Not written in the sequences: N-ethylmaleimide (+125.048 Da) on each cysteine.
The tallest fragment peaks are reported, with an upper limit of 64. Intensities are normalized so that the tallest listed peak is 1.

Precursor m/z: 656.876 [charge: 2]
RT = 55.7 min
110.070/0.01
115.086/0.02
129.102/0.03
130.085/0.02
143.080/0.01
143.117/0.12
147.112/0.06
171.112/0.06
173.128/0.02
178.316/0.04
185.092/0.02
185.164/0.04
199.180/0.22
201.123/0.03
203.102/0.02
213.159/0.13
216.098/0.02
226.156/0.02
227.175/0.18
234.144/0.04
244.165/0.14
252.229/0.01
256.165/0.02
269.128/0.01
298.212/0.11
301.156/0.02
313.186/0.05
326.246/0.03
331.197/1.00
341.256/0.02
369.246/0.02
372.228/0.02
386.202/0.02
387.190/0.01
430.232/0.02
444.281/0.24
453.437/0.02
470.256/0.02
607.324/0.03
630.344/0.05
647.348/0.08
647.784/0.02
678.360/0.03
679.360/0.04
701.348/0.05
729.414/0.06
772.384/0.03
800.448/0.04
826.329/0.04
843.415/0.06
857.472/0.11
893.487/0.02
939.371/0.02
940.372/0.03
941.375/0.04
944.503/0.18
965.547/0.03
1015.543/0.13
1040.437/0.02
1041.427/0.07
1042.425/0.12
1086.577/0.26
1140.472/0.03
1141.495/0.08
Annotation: y1-H2O = 129.102 | y1-NH3 = 130.085 | y1 = 147.112 | a2 = 199.180 | internal ASG = 216.098 | y2-H2O = 226.156 | b2 = 227.175 | y2 = 244.165 | internal LAA = 256.165 | b3 = 298.212 | a4 = 341.256 | b4 = 369.246 | y4 = 430.232 | y6 = 630.344 | y7 = 729.414 | y8 = 800.448 | y9 = 857.472 | y10 = 944.503 | y11 = 1015.543 | y12 = 1086.577
Best candidate: LLAASGAVSLADPK - near certain
Calculated mass: 1311.7398 Da
Explained intensity: 38%
Bond coverage: 10 of 13
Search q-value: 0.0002
Precursor neutral mass: 1311.737 Da
Order not shown by the fragments: S9-L10, A11-D12

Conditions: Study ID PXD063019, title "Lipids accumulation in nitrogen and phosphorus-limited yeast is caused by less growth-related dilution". Species in the dataset: Yarrowia lipolytica and Rhodotorula toruloides. Sample details: strain: IFO0880; material: cells; method: label-free data-dependent acquisition, Orbitrap Fusion Lumos. enzyme=trypsin. Fragmentation method: HCD.